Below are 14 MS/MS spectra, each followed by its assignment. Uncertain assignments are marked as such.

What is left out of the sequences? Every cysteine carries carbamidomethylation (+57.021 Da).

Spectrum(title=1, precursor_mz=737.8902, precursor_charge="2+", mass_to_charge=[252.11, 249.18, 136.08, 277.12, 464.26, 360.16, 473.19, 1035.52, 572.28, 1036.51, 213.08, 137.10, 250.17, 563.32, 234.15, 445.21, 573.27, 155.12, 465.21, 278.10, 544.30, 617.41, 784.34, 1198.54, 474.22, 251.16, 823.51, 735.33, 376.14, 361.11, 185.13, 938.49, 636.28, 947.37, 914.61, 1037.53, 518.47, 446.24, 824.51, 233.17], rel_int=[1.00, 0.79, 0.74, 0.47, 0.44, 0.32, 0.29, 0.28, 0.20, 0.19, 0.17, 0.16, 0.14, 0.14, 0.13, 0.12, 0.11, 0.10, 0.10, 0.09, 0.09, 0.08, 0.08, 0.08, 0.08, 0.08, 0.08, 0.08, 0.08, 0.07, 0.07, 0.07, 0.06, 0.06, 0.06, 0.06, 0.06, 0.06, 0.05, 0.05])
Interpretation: IYYPDFIVPDPK(+8.01) - 99%
Bond coverage: 8 of 11
Protein match: DNA ligase 3 (LIG3, P49916)
Residues the ladder does not order: I1-Y2, F6-I7, P9-D10
Peak identities:
y1	155.12
y2	252.11
y4	464.26
y5	563.32
y7	823.51
y8	938.49
y9	1035.52
y9(2+)	518.47
y10	1198.54
b2	277.12
y2-18	234.15
a2	249.18
immonium Y	136.08
y4 M+1	465.21
y9 M+1	1036.51

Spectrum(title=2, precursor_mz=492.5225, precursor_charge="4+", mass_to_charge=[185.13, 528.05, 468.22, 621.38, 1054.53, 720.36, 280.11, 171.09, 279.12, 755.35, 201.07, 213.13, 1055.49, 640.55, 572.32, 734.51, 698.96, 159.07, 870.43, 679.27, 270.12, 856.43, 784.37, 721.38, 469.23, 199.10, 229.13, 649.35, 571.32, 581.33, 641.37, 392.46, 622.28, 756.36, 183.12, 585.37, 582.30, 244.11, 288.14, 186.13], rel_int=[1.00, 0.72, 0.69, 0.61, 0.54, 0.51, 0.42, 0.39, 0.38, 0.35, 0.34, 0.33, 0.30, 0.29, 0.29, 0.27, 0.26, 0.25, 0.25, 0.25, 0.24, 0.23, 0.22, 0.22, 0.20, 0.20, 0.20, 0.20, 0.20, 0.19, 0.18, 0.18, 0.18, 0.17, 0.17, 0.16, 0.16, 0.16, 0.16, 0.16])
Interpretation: VLGTEAVQDPTK(+8.01)VEAHVR(+10.01) - 99%
Bond coverage: 11 of 17
Protein match: U4/U6 small nuclear ribonucleoprotein Prp3 (PRPF3, O43395)
Residues the ladder does not order: V1-L2, T4-E5, P10-T11, E14-V17
Peak identities:
y1	185.13
y5	621.38
y6	720.36
y7	856.43
y9	1054.53
y9(2+)	528.05
y10(2+)	585.37
y11(2+)	649.35
y12(2+)	698.96
y13(2+)	734.51
b2	213.13
b3	270.12
b6	571.32
y11-18(2+)	640.55
y5 M+1	622.28
y6 M+1	721.38
y9 M+1	1055.49

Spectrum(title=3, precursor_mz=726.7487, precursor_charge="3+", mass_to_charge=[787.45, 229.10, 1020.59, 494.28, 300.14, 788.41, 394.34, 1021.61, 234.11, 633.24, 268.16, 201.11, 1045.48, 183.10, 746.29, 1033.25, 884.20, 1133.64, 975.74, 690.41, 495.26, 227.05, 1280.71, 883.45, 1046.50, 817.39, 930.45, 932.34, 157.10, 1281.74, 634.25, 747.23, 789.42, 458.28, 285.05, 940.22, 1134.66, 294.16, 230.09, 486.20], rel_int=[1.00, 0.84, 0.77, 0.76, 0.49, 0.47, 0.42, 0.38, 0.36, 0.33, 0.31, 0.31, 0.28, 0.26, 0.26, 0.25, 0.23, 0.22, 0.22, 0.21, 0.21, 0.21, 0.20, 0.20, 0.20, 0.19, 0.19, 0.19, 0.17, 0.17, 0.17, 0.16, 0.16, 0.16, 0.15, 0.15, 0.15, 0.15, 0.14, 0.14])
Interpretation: LDALSNFHFIPK(+8.01)PPVPEIK(+8.01) - 99%
Bond coverage: 11 of 18
Protein match: U3 small nucleolar ribonucleoprotein protein MPP10 (MPHOSPH10, O00566)
Residues the ladder does not order: S5-H8, P11-K12, P14-V15, P16-E17, I18-K19
Peak identities:
y2	268.16
y4	494.28
y6	690.41
y7	787.45
y7(2+)	394.34
y9	1020.59
y10	1133.64
y11	1280.71
y15(2+)	883.45
y16(2+)	940.22
y17(2+)	975.74
y18(2+)	1033.25
b2	229.10
b3	300.14
b9	1045.48
a2	201.11
y4 M+1	495.26
y7 M+1	788.41
y9 M+1	1021.61
b9 M+1	1046.50
y10 M+1	1134.66
y11 M+1	1281.74

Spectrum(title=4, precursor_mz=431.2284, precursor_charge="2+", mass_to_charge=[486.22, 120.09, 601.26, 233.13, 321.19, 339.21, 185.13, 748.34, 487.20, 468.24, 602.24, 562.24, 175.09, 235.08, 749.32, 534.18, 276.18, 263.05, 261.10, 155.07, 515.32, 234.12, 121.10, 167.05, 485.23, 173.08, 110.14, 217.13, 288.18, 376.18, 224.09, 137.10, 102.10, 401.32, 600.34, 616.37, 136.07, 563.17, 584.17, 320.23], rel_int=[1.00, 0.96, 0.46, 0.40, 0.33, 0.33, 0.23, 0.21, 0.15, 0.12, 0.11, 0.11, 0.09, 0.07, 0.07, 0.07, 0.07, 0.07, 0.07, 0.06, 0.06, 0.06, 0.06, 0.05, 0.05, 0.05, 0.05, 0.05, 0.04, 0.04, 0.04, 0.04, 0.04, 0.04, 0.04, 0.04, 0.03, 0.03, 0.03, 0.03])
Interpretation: LFDFPGR(+10.01) - 99%
Bond coverage: 5 of 6
Protein match: Protein RCC2 (RCC2, Q9P258)
Residues the ladder does not order: P5-G6
Peak identities:
y1	185.13
y3	339.21
y4	486.22
y5	601.26
y6	748.34
b2	261.10
b3	376.18
y1-18	167.05
y2-18	224.09
y3-18	321.19
y4-18	468.24
y5-17	584.17
a2	233.13
immonium F	120.09
y4 M+1	487.20
y6 M+1	749.32

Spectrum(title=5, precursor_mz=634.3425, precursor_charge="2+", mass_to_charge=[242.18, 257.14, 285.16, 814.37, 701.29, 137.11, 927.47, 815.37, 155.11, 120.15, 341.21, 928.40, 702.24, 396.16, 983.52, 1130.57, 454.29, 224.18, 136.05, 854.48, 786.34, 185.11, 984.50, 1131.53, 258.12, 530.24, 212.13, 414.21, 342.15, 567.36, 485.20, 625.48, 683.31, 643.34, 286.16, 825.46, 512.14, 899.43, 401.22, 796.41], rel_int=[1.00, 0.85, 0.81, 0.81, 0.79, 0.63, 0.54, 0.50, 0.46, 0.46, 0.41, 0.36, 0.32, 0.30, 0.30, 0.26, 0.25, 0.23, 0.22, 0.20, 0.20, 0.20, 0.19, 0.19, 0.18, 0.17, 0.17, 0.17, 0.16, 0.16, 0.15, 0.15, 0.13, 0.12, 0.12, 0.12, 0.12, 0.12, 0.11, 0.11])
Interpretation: HFEATDILVSK(+8.01) - 99%
Bond coverage: 9 of 10
Protein match: Eukaryotic translation initiation factor 5B (EIF5B, O60841)
Residues the ladder does not order: T5-D6
Peak identities:
y1	155.11
y2	242.18
y3	341.21
y4	454.29
y5	567.36
y8	854.48
y9	983.52
y10	1130.57
b2	285.16
b3	414.21
b4	485.20
b6	701.29
b7	814.37
b8	927.47
y1-18	137.11
y2-18	224.18
b3-18	396.16
b6-18	683.31
b7-18	796.41
a2	257.14
a7	786.34
a8	899.43
p-18(2+)	625.48
immonium F	120.15
b6 M+1	702.24
b7 M+1	815.37
b8 M+1	928.40
y9 M+1	984.50
y10 M+1	1131.53

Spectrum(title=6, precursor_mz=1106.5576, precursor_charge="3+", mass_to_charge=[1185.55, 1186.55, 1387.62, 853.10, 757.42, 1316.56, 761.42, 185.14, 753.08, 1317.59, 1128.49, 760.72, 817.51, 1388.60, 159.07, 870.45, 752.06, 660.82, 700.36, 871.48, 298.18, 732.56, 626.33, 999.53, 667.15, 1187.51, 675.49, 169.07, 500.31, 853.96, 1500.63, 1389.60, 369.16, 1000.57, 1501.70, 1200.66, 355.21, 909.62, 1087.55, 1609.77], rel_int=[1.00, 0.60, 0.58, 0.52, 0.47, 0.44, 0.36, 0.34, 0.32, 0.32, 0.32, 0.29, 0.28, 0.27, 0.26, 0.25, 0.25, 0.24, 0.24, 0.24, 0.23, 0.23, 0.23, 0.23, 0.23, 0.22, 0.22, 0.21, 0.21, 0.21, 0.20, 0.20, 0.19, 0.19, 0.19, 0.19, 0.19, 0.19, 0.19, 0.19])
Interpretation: EAPADM(+15.99)GAHQGVAVLGIALIAMGEEIGAEMALR(+10.01) - 99%
Bond coverage: 17 of 32
Protein match: 26S proteasome non-ATPase regulatory subunit 2 (PSMD2, Q13200)
Residues the ladder does not order: E1-A13, V14-L15, A28-E29, M30-A31
Peak identities:
y1	185.14
y2	298.18
y4	500.31
y6	700.36
y7	757.42
y8	870.45
y9	999.53
y10	1128.49
y11	1185.55
y12	1316.56
y13	1387.62
y14	1500.63
b13(2+)	626.33
b15(2+)	732.56
b16(2+)	760.72
b17(2+)	817.51
b18(2+)	853.10
b19(2+)	909.62
b16-18(2+)	752.06
b4 or y3	369.16
y11 M+1	1186.55
y12 M+1	1317.59
y13 M+1	1388.60
y14 M+1	1501.70

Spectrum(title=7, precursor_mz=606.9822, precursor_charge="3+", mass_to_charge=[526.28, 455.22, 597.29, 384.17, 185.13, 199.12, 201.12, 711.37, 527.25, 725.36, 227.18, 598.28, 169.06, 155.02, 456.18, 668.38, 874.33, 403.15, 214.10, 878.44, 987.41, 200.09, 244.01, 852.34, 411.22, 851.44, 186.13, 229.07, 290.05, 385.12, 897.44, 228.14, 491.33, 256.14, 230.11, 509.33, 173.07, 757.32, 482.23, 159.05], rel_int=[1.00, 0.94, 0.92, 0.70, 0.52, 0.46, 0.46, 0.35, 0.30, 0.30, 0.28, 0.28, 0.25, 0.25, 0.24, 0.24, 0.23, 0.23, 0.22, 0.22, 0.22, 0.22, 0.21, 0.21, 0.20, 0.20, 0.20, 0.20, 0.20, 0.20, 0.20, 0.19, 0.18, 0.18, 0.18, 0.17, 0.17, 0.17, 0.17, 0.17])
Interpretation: GLGPLAEAAAAGDGAAAAGAAR(+10.01) - 99%
Bond coverage: 11 of 21
Protein match: Striatin (STRN, O43815)
Residues the ladder does not order: G1-A6, E7-A10, G12-D13, G19-A20
Peak identities:
y1	185.13
y2	256.14
y4	384.17
y5	455.22
y6	526.28
y7	597.29
y8	668.38
y9	725.36
y11	897.44
b6	509.33
b10	851.44
b6-18	491.33
y4 M+1	385.12
y5 M+1	456.18
y6 M+1	527.25
y7 M+1	598.28

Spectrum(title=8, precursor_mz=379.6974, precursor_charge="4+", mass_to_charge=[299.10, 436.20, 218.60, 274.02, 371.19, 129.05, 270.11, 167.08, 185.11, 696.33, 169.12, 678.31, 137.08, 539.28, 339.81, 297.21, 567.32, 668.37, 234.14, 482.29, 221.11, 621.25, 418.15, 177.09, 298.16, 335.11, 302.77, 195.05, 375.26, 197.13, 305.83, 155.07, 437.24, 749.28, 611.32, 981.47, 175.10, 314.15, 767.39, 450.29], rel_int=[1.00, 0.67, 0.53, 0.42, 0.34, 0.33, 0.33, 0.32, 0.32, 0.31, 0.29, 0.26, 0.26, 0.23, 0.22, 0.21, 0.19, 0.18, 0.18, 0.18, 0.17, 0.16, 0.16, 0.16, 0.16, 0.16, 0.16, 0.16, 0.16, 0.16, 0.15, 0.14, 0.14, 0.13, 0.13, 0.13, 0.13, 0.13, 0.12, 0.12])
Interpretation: AGFR(+10.01)PVEAGGQHGGR(+10.01) - 99%
Bond coverage: 9 of 14
Protein match: Protein CASC3 (CASC3, O15234)
Residues the ladder does not order: F3-P5, V6-E7, G10-Q11
Peak identities:
y1	185.11
y3	299.10
y4	436.20
y4(2+)	218.60
y6	621.25
y7	678.31
y7(2+)	339.81
y8	749.28
y14(3+)	482.29
b2	129.05
b5	539.28
b5(2+)	270.11
b7	767.39
y1-18	167.08
y4-18	418.15
y4 M+1	437.24

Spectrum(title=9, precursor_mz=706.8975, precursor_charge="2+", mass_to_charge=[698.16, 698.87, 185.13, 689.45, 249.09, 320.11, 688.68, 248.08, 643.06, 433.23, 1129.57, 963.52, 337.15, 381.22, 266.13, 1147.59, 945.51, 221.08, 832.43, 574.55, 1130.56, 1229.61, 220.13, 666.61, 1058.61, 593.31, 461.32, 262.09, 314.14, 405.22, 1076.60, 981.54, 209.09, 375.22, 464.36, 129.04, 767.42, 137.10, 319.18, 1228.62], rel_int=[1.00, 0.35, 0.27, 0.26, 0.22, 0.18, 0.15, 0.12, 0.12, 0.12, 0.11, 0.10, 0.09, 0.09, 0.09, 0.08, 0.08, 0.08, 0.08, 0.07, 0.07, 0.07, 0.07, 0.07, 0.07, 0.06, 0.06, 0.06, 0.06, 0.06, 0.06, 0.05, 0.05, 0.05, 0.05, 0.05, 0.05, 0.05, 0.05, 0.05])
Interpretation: QHALLQEELR(+10.01)R(+10.01) - 99%
Bond coverage: 7 of 10
Protein match: Rho guanine nucleotide exchange factor 2 (ARHGEF2, Q92974)
Residues the ladder does not order: L5-E7, L9-R10
Peak identities:
y1	185.13
y3	464.36
y4	593.31
y7	963.52
y8	1076.60
y9	1147.59
y9(2+)	574.55
y10(2+)	643.06
b2	266.13
b3	337.15
b10	1228.62
y6-18	832.43
y7-18	945.51
y8-18	1058.61
y9-18	1129.57
b2-18	248.08
b2-17	249.09
b3-18	319.18
b3-17	320.11
b4-17	433.23
p-18(2+)	698.16
p-17(2+)	698.87

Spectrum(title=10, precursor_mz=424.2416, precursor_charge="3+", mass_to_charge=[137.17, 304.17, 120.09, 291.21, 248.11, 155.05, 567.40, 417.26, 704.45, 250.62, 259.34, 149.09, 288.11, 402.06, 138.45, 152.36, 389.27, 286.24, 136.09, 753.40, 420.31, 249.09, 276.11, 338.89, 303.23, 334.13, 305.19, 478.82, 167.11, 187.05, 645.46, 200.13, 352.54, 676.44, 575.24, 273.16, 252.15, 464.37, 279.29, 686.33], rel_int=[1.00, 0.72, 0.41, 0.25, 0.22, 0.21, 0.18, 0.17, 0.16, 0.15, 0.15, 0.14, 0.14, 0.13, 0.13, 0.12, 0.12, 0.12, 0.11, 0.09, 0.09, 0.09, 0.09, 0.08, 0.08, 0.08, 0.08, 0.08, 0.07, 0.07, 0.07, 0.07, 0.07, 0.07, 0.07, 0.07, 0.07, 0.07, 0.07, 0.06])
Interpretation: R(+10.01)HLTGEFEK(+8.01)K(+8.01) - 99%
Bond coverage: 8 of 9
Protein match: GTP-binding nuclear protein Ran (RAN, P62826)
Residues the ladder does not order: R1-H2
Peak identities:
y1	155.05
y2	291.21
y3	420.31
y4	567.40
y6	753.40
b2	304.17
b3	417.26
b5	575.24
b5(2+)	288.11
b6	704.45
y1-18	137.17
y2-18	273.16
b5-18(2+)	279.29
b6-18	686.33
a2	276.11
a3	389.27
immonium F	120.09

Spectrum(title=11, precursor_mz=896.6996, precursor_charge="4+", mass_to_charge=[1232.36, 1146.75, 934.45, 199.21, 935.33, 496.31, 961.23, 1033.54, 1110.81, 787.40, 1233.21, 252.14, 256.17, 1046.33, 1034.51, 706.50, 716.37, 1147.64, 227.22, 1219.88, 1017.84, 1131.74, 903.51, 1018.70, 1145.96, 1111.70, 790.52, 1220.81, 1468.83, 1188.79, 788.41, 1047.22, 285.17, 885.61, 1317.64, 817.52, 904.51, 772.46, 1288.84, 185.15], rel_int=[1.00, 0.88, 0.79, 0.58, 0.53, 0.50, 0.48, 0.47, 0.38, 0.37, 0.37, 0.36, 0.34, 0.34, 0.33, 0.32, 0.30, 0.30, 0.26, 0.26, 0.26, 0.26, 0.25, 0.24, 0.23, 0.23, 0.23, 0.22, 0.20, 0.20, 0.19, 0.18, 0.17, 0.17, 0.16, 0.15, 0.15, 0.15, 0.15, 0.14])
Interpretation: none found

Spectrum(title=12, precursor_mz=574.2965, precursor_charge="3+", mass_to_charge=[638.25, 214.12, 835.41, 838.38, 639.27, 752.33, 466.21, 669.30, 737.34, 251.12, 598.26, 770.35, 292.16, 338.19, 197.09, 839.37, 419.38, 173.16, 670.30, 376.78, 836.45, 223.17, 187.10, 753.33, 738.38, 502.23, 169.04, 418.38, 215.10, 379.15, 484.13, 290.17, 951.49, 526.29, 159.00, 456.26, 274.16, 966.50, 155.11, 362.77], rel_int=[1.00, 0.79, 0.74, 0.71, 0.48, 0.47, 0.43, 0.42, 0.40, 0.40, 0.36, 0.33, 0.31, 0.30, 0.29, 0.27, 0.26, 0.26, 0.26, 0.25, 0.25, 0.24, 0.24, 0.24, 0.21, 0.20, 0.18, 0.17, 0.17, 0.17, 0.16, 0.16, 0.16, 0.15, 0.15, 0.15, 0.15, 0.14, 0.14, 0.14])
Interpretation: HLSPYATLTVGDSSHK(+8.01) - 99%
Bond coverage: 12 of 15
Protein match: Extended synaptotagmin-1 (ESYT1, Q9BSJ8)
Residues the ladder does not order: H1-L2, P4-Y5, G11-D12
Peak identities:
y1	155.11
y2	292.16
y3	379.15
y4	466.21
y6	638.25
y7	737.34
y8	838.38
y9	951.49
b2	251.12
b3	338.19
b5	598.26
b6	669.30
b7	770.35
y2-18	274.16
b7-18	752.33
b9-18	966.50
a2	223.17
y6 M+1	639.27
y7 M+1	738.38
b7-18 M+1	753.33
y8 M+1	839.37

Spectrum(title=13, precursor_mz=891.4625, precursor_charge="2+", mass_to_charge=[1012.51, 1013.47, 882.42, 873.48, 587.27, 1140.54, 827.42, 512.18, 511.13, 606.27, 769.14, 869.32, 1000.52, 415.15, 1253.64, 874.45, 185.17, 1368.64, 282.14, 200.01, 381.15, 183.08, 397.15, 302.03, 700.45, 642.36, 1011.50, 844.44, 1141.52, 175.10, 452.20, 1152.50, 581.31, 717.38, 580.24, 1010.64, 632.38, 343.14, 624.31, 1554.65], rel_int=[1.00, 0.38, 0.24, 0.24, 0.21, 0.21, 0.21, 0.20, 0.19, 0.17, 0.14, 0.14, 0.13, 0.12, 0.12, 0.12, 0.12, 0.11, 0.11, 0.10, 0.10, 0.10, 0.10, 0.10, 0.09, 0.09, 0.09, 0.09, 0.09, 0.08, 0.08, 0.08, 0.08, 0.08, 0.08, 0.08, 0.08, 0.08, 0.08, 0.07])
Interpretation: QVDADLQPAGSLPHAPR(+10.01) - 99%
Bond coverage: 11 of 16
Protein match: Chromosome transmission fidelity protein 18 homolog (CHTF18, Q8WVB6)
Residues the ladder does not order: Q1-V2, P8-A9, G10-S11, P13-A15
Peak identities:
y1	185.17
y2	282.14
y5	587.27
y6	700.45
y8	844.44
y10	1012.51
y11	1140.54
y12	1253.64
y13	1368.64
y15	1554.65
b3	343.14
b6	642.36
b4-17	397.15
b5-18	511.13
b5-17	512.18
b6-18	624.31
a2	200.01
y8-17 or y16(2+)	827.42
p-18(2+)	882.42
y10 M+1	1013.47
y11 M+1	1141.52

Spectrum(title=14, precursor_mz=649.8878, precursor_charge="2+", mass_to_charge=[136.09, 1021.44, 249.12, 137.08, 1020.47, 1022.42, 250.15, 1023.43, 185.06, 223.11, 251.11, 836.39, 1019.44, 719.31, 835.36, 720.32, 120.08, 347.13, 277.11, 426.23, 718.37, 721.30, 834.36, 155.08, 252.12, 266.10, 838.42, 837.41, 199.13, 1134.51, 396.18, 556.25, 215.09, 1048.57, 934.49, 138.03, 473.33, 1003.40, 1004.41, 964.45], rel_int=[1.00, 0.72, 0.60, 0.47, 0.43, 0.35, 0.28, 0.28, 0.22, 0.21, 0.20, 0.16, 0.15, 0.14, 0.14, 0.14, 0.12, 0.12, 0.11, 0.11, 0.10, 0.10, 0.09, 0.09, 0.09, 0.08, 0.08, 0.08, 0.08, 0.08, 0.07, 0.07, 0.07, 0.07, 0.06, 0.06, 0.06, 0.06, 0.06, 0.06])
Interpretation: not identified

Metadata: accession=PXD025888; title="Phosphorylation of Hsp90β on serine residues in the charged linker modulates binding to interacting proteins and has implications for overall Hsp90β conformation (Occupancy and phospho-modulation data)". Origin (species): Homo sapiens. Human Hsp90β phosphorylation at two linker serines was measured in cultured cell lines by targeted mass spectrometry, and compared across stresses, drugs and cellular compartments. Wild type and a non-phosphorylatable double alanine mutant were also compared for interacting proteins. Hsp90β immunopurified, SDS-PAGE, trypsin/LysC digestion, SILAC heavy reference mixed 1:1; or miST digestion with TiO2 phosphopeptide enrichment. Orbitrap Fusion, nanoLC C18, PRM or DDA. Acquisition instrument: Orbitrap Fusion. The fragment scans are low resolution (about ±0.5 m/z).